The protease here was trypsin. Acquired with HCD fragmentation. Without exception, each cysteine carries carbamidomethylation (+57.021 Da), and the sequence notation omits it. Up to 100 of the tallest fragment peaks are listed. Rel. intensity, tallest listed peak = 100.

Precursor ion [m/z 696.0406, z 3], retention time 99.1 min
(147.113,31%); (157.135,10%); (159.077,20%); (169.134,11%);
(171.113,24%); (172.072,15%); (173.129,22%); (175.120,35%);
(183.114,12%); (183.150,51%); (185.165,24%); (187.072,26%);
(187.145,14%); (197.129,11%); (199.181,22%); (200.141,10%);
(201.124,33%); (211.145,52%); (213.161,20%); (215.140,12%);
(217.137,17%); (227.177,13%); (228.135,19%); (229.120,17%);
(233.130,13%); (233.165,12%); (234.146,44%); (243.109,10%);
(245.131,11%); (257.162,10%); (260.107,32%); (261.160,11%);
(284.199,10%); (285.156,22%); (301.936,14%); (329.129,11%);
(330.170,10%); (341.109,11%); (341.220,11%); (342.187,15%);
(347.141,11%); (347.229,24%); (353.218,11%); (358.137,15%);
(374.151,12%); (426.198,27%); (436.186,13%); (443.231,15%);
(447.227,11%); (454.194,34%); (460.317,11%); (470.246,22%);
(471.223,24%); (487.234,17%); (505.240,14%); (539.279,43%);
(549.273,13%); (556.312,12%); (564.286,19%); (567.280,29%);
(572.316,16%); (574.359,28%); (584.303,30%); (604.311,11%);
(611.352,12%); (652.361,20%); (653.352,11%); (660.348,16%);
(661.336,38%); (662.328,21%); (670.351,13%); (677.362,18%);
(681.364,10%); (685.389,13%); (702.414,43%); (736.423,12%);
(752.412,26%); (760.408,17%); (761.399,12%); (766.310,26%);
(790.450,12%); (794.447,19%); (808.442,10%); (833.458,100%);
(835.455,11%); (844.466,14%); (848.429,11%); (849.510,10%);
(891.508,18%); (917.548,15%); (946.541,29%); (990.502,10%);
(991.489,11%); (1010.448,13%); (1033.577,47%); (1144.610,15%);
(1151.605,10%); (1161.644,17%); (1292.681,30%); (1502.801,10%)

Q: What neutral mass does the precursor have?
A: A neutral mass of 2085.100 Da follows from (m/z − 1.00728) × 3.

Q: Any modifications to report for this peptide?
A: No, nothing to report.

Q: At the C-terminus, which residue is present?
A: K, that is, lysine.

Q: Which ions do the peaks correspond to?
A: 147.113: y1 +K, 234.146: y2 +S, 347.229: y3 +L, 460.317: y4 +L, 574.359: y5 +N, 702.414: y6 +Q, 833.458: y7 +M, 946.541: y8 +I, 1033.577: y9 +S, 1161.644: y10 +Q, 1292.681: y11 +M, 1502.801: y13 +PI, 808.442: y14^2 +L, 187.072: b2 +GE, 358.137: b4 +GN, 471.223: b5 +I, 584.303: b6 +L, 681.364: b7 +P, 794.447: b8 +I, 685.389: y6-NH3, 1144.610: y10-NH3, 572.316: y10-H2O^2, 341.109: b4-NH3, 454.194: b5-NH3, 567.280: b6-NH3, 159.077: a2, 556.312: a6, 285.156: GNI internal, 329.129: MQS-H2O internal, 341.220: NIL internal, 342.187: PIM internal, 347.141: MQS internal, 374.151: MQN internal, 470.246: PIMQ internal, 487.234: IMQN internal

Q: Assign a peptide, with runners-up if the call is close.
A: GEGNILPIMQSIMQNLLSK
Reliability: 0.99
Close rivals: -

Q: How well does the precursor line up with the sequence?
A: The theoretical m/z is 696.0394, which gives an error of +1.8 ppm.